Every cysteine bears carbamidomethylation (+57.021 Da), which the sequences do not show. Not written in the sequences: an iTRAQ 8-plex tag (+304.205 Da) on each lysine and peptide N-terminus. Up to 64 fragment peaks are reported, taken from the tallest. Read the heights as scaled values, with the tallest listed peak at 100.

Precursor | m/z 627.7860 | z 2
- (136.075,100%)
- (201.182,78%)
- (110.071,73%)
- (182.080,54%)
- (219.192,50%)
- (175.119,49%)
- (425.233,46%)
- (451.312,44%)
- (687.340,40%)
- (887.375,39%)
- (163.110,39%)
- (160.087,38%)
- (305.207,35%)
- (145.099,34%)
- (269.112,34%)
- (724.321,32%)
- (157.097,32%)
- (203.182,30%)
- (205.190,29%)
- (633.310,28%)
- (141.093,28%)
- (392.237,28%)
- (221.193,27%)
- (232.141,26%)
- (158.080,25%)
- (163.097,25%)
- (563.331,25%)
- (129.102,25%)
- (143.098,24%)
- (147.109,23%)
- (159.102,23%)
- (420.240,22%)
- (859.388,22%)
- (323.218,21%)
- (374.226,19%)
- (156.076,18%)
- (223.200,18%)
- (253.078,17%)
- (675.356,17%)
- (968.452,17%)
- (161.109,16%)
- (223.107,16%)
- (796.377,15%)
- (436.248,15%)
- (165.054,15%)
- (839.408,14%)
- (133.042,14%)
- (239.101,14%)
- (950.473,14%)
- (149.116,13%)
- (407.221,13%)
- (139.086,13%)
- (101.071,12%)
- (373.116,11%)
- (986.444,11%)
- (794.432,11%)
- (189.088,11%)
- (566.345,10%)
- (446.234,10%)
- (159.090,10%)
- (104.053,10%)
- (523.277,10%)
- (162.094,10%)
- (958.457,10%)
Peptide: DGSCYVSY (confidence 98%)
Elemental formula: C47[13C]7H79N12[15N]O19S | Share of listed intensity explained: 21% | Source protein: Putative filamin-A isoform X4 (C7M84_021889, A0A3R7Q393) | Position in protein: 563-570 | Taxon: Penaeus vannamei
Peak labels: {"imm(C(cam))": 133.042, "imm(Y)": 136.075, "y1": 182.080, "y2": 269.112, "b1": 420.240, "b4": 724.321, "a5": 859.388, "b5": 887.375, "a6": 958.457, "b6-H2O": 968.452, "b6": 986.444}

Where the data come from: The specimen is from Penaeus vannamei. Digestion protease: trypsin. Mass spectrometer used: Q Exactive HF.